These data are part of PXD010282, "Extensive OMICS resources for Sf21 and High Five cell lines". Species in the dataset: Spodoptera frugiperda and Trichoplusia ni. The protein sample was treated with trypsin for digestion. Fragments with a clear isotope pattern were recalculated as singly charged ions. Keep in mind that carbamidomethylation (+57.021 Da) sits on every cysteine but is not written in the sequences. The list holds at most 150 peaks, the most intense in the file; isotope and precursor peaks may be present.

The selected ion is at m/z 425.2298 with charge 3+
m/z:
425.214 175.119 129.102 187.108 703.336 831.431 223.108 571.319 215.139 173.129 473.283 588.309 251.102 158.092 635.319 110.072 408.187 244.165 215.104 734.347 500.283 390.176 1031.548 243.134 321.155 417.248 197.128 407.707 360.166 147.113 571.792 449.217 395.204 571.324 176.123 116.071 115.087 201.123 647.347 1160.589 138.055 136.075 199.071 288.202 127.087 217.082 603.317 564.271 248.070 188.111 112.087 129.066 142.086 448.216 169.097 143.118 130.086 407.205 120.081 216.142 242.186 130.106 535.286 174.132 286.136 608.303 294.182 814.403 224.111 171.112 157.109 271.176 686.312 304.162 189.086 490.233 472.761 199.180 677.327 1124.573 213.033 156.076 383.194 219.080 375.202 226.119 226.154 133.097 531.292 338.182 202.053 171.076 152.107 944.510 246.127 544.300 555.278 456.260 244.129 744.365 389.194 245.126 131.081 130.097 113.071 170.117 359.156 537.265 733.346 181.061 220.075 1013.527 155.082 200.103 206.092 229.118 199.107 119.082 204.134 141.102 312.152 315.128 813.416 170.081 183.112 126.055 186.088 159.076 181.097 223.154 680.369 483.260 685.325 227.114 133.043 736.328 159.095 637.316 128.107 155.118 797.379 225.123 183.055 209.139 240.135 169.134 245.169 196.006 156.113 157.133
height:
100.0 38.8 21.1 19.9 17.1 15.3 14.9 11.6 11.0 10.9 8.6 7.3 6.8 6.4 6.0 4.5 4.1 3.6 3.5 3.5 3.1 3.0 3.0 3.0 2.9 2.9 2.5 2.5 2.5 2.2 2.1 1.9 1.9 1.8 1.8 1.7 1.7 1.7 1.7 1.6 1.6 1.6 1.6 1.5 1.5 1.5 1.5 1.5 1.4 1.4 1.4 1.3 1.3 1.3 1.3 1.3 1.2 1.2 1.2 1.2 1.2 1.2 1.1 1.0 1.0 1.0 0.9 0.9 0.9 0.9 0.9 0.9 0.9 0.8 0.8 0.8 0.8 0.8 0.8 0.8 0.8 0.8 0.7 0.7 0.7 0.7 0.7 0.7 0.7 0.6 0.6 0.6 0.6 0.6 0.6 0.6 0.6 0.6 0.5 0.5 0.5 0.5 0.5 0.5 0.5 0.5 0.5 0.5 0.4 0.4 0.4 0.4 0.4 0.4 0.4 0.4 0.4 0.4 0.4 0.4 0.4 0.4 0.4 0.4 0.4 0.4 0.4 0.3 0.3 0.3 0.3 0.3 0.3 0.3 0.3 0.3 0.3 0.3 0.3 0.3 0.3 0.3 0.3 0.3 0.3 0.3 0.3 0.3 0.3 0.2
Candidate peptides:
#1 LESLKDDGQLR | 0.99
Molecular formula: C53H92N16O20; Calculated monoisotopic mass: 1272.6674 Da; Bonds covered: 9 of 10; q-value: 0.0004
Assigned peaks:
112.09 imm(R-NH3)
157.11 y(1)-H2O
158.09 y(1)-NH3
159.10 y(1)-NH3 13C
175.12 y(1)
176.12 y(1) 13C
215.14 a(2)
216.14 a(2) 13C
225.12 b(2)-H2O
243.13 b(2)
271.18 y(2)-NH3
288.20 y(2)
312.15 b(3)-H2O
359.16 int KDD
407.71 y(7)-NH3²⁺
456.26 y(4)-NH3
472.76 y(8)²⁺
473.28 y(4)
571.79 y(10)-H2O²⁺
588.31 y(5)
685.33 y(6)-H2O
686.31 y(6)-NH3
703.34 y(6)
813.42 y(7)-H2O
814.40 y(7)-NH3
831.43 y(7)
944.51 y(8)
1013.53 y(9)-H2O
1031.55 y(9)
1160.59 y(10)